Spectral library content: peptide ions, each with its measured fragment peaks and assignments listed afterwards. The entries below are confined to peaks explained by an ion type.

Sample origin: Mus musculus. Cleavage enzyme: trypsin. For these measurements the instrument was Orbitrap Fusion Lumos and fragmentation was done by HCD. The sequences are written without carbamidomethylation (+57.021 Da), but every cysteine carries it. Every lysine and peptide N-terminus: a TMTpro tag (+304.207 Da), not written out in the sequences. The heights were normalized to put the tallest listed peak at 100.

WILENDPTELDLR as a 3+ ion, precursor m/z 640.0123
<pre>
102.05;12 [immonium E]
171.11;6 [int PT-CO]
175.12;14 [y1]
181.10;6 [int PT-H2O]
199.11;7 [int PT]
215.14;9 [int LE-CO]
230.08;5 [int ND]
243.13;11 [int LE]
271.18;4 [y2-NH3]
288.20;94 [y2]
305.21;14 [cleaved tag]
328.15;5 [int PTE]
341.11;7 [int END-H2O]
359.12;6 [int END]
403.23;7 [y3]
422.23;10 [y7++]
463.30;11 [a1]
472.20;4 [int LEND]
491.29;85 [b1]
516.31;11 [y4]
556.26;7 [int PTELD]
576.38;8 [a2]
604.38;100 [b2]
645.36;14 [y5]
717.46;37 [b3]
746.41;33 [y6]
825.45;7 [y7-H2O]
826.44;8 [y7-H2O M+1]
843.46;87 [y7]
846.50;12 [b4]
958.49;8 [y8]
1072.52;7 [y9]
1075.57;9 [b6]
1184.54;6 [y10-NH3]
1201.57;5 [y10]
1202.57;6 [y10 M+1]
</pre>
Assignment confidence: 0.99

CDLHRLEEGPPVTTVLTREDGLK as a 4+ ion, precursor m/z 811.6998
<pre>
110.07;17 [immonium H]
286.15;100 [int RE]
305.21;37 [cleaved tag]
451.32;75 [y1]
485.25;18 [b5-NH3++]
493.76;23 [b5++]
504.59;14 [b10+++]
569.97;17 [b12+++]
580.27;74 [b2]
614.83;14 [b7++]
621.43;72 [y3]
679.35;43 [b8++]
707.86;18 [b9++]
756.39;19 [b10++]
768.95;13 [y11++]
807.19;17 [precursor-H2O++++]
807.44;35 [precursor-NH3++++]
851.14;13 [y20+++]
867.01;16 [y13++]
875.12;75 [b20+++]
888.84;75 [y21+++]
915.54;26 [y14++]
944.05;39 [y15++]
1005.02;15 [b15++]
1008.57;15 [y16++]
1129.63;25 [y18++]
1312.18;14 [b20++]
</pre>
Assignment confidence: 0.99

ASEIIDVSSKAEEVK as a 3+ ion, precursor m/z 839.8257
<pre>
102.06;7 [immonium E]
305.21;50 [cleaved tag]
348.26;21 [a1]
376.25;35 [b1]
451.32;100 [y1]
550.39;38 [y2]
564.33;15 [a3]
592.33;63 [b3]
679.43;29 [y3]
705.41;52 [b4]
792.98;48 [y9++]
808.48;26 [y4]
818.49;34 [b5]
819.98;29 [b10++]
833.83;15 [precursor-H2O+++]
855.50;22 [b11++]
879.51;41 [y5]
920.02;20 [b12++]
933.52;79 [b6]
984.55;42 [b13++]
1032.59;30 [b7]
1034.08;37 [b14++]
</pre>
Assignment confidence: 0.99